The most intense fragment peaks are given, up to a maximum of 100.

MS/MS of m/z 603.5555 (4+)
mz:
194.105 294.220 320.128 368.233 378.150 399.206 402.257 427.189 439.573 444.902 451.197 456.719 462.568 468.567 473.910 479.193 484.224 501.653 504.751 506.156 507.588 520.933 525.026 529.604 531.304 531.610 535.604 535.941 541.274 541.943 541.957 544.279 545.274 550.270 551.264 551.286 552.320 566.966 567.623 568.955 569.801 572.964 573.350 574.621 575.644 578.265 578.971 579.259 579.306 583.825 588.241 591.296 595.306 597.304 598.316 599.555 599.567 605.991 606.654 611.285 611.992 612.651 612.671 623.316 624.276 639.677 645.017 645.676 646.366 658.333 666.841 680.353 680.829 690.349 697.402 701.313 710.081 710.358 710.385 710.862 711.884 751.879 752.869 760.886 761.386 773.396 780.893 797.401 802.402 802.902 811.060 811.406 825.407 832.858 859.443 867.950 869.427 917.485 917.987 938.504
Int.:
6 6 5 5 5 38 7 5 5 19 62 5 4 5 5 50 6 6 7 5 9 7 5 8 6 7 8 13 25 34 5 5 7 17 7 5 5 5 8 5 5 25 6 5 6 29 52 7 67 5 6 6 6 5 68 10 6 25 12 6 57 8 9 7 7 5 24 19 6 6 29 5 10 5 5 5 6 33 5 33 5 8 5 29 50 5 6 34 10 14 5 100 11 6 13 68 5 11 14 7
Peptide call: (pyro)-QFGYVVLTTSHGILDHEEARR
Match probability: 0.99
Next best: -
Elemental formula: C107H163N31O33
Calculated mass: 2410.2030 Da
Mass error: -4.2 ppm
Explained intensity: 68%
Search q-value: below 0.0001
Stretches of unproven order: Q1-Y4, H16-E17, A19-R21
Fragment annotation:
- 402.26: y3 +ARR
- 531.30: y4 +E
- 797.40: y6 +HE
- 399.21: y6++
- 456.72: y7++ +D
- 569.80: y9++ +IL
- 598.32: y10++ +G
- 666.84: y11++ +H
- 444.90: y11+++
- 710.36: y12++ +S
- 473.91: y12+++
- 760.89: y13++ +T
- 507.59: y13+++
- 811.41: y14++ +T
- 541.27: y14+++
- 867.95: y15++ +L
- 578.97: y15+++
- 917.49: y16++ +V
- 611.99: y16+++
- 645.02: y17+++ +V
- 479.19: b4
- 578.27: b5 +V
- 504.75: y8-NH3++
- 658.33: y11-NH3++
- 751.88: y13-H2O++
- 802.40: y14-H2O++
- 802.90: y14-NH3++
- 859.44: y15-NH3++
- 773.40: b7-NH3
- 451.20: a4
- 550.27: a5
- 579.31: y15+++ 13C
- 710.86: y12++ 13C
- 761.39: y13++ 13C
- 917.99: y16++ 13C

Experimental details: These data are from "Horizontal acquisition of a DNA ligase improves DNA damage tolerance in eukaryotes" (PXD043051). Organism(s): Adineta vaga. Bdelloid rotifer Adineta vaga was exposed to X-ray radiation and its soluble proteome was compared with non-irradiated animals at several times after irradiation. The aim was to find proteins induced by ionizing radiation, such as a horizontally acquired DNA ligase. Peptides were produced with trypsin as the protease. Instrument for these spectra: timsTOF Pro.